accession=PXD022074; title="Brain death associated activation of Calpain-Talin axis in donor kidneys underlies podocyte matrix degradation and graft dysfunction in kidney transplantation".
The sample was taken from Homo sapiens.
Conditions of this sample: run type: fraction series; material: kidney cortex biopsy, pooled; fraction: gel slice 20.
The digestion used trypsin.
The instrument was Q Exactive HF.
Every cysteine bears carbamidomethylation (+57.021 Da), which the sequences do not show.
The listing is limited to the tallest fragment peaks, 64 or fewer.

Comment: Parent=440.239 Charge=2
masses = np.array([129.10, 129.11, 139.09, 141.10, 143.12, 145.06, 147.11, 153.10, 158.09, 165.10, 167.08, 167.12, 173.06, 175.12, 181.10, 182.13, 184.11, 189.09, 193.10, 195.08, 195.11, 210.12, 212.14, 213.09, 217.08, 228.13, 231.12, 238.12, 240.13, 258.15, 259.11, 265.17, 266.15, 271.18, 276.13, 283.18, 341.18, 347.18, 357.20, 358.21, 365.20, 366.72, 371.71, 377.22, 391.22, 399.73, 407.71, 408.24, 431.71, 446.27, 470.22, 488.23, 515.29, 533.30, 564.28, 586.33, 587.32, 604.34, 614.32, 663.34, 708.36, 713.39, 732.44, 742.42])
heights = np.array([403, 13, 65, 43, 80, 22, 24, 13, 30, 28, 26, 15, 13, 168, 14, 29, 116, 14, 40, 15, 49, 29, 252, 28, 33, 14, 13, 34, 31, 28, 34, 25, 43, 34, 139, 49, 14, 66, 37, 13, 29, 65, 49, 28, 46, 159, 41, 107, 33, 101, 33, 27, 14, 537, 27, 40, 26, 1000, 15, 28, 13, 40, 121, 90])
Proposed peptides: {"M(ox)KASGTLR": 0.99}
Calculated mass: 878.4644 Da
Bond coverage: 5 of 7
Source protein: Large ribosomal subunit protein eL20 (RPL18A, Q02543)
Observed mass: 878.463 Da
Residues the ladder does not order: G5-L7
Fragment annotation: 604.34 y(6) | 533.30 y(5) | 212.14 b(2)-64 | 175.12 y(1) | 276.13 b(2) | 732.44 y(7) | 408.24 p-64^2 | 446.27 y(4) | 347.18 b(3) | 366.72 y(7)^2 | 283.18 b(3)-64 | 586.33 y(6)-18 | 259.11 b(2)-17 | 271.18 y(2)-17 | 158.09 y(1)-17 | 587.32 y(6)-17 | 145.06 int SG | 515.29 y(5)-18 | 129.11 imm(R) | 358.21 y(7)-17^2